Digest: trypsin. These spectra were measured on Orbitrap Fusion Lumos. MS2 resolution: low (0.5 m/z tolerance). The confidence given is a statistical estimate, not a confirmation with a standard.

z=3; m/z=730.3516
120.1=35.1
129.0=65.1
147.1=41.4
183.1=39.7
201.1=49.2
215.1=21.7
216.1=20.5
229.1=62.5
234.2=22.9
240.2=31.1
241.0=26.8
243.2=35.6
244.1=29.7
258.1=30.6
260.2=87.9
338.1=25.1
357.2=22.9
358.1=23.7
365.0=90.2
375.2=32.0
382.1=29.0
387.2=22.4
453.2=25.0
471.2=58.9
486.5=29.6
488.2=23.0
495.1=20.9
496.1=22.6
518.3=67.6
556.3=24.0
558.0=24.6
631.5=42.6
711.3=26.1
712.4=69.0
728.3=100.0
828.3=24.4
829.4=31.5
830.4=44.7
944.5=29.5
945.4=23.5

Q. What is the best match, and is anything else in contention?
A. LDQEEKNC(cam)DIDTPLGNLSK [very high, 99%]

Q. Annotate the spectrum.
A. y1-18 = 129.0, y1 = 147.1, a2 = 201.1, b2 = 229.1, y2 = 234.2, b3 = 357.2, y7^2+ = 365.0, y5 = 518.3, y6 = 631.5, y7 = 728.3, y8 = 829.4, y9 = 944.5

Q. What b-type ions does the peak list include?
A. b2 and b3.

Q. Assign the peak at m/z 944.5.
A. The peak at m/z 944.5 is the ion y9, which here means the last 9 residues (DTPLGNLSK), charge 1+.

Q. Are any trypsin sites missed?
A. 1; cleavage was missed after K6.